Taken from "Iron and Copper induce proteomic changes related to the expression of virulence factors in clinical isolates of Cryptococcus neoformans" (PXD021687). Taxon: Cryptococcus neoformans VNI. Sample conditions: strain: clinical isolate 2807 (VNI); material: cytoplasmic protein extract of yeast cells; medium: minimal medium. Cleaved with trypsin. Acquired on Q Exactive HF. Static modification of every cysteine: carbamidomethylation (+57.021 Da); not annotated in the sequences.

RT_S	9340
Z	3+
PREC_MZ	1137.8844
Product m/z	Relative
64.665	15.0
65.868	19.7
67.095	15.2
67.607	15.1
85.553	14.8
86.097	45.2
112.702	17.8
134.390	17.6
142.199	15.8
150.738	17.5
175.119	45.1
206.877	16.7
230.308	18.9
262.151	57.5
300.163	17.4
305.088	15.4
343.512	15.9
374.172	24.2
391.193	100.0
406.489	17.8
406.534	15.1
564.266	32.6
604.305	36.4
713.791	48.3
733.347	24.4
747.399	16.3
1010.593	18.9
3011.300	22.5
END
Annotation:
175.119,y1
262.151,y2
391.193,y3
604.305,y5
733.347,y6
86.097,immonium L/I
Rank 1: TTISDQLSSTLNQLQAELEQSDLYENVESR (tentative)